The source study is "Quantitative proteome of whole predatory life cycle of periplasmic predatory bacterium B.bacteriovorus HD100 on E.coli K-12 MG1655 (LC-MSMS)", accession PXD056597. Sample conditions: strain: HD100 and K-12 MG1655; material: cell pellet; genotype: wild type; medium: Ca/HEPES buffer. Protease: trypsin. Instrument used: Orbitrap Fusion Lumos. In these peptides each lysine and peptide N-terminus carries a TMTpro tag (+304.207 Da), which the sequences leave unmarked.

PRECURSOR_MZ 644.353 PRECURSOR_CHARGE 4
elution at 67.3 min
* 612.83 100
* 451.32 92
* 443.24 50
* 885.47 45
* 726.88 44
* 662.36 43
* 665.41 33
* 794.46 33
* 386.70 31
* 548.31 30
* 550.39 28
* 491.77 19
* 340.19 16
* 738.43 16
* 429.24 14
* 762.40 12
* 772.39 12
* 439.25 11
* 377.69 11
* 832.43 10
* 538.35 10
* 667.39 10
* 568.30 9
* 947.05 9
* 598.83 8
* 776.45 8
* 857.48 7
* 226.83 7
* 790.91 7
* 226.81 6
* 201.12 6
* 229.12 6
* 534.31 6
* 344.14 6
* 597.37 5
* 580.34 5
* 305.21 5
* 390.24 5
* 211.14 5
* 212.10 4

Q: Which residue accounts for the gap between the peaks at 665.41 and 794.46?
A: The residue mass of glutamate (E) is 129.04, which matches the gap of 129.05.

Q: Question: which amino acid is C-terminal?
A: Residue: lysine (K).

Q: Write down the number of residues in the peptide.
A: Its length is 18 residues.

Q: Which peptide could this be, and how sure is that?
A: EHSNLPIEVEAGTVEDVK
Probability: 99%

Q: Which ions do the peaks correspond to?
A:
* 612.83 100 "b8²⁺"
* 451.32 92 "y1"
* 443.24 50 "b5²⁺"
* 885.47 45 "b5"
* 726.88 44 "b10²⁺"
* 662.36 43 "b9²⁺"
* 665.41 33 "y3"
* 794.46 33 "y4"
* 386.70 31 "b4²⁺"
* 548.31 30 "b7²⁺"
* 550.39 28 "y2"
* 491.77 19 "b6²⁺"
* 340.19 16 "internal PIE"
* 738.43 16 "unknown"
* 429.24 14 "unknown"
* 762.40 12 "b11²⁺"
* 772.39 12 "b4"
* 439.25 11 "internal PIEV"
* 377.69 11 "b4-H2O²⁺"
* 832.43 10 "b13-H2O²⁺"
* 538.35 10 "unknown"
* 667.39 10 "unknown"
* 568.30 9 "internal PIEVE"
* 947.05 9 "unknown"
* 598.83 8 "unknown"
* 776.45 8 "y4-H2O"
* 857.48 7 "a5"
* 226.83 7 "unknown"
* 790.91 7 "b12²⁺"
* 226.81 6 "unknown"
* 201.12 6 "internal TV"
* 229.12 6 "internal EV"
* 534.31 6 "unknown"
* 344.14 6 "internal VED"
* 597.37 5 "unknown"
* 580.34 5 "unknown"
* 305.21 5 "intact tag"
* 390.24 5 "unknown"
* 211.14 5 "internal LP"
* 212.10 4 "unknown"